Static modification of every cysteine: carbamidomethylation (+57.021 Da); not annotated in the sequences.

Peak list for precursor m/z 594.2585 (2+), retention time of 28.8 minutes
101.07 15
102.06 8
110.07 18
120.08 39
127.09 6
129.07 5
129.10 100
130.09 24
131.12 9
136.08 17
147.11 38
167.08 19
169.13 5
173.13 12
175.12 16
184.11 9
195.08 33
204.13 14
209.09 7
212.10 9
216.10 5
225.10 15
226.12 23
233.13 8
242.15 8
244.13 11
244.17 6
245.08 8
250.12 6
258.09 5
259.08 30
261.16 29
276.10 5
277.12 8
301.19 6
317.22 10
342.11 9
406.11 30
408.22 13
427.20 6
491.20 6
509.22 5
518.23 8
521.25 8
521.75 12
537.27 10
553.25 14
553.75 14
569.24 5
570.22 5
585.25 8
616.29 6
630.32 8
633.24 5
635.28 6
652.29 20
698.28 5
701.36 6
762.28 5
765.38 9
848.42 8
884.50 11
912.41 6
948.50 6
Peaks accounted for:
| m/z | ion |
|---|---|
| 147.11 | y1 |
| 261.16 | y2 |
| 408.22 | y3 |
| 537.27 | y4 |
| 652.29 | y5 |
| 765.38 | y6 |
| 912.41 | y7 |
| 276.10 | b2 |
| 129.10 | y1-H2O |
| 130.09 | y1-NH3 |
| 244.13 | y2-NH3 |
| 848.42 | y7-CH4SO |
| 212.10 | b2-CH4SO |
| 258.09 | b2-H2O |
| 259.08 | b2-NH3 |
| 406.11 | b3-NH3 |
| 633.24 | b5-H2O |
| 762.28 | b6-H2O |
| 101.07 | a1 |
| 585.25 | precursor-H2O^2 |
| 102.06 | E immonium |
| 120.08 | F immonium |
Top candidate: QM(ox)M(ox)IDEFNK
Probability correct: 99%
Could also be: none
Modifications: oxidation on M2 and oxidation on M3 | Molecular formula: C49H78N12O18S2 | Calculated monoisotopic mass: 1186.4998 Da | Mass error: +2.2 ppm | Intensity explained: 51% | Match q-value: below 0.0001 | Source protein: Kinesin-like protein KIF23 (KIF23, Q02241) | Observed mass: 1186.502 Da | Order not shown by the fragments: Q1-M2

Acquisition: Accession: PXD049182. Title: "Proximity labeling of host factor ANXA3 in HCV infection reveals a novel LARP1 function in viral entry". Sample conditions: organism: Homo sapiens; hepatitis C virus; strain: Huh7.5; material: cell lysate streptavidin pull-down; extract: biotinylated proteins, streptavidin enrichment, in-gel trypsin digest. The peptides come from proteins digested with trypsin. Acquired on Q Exactive with HCD.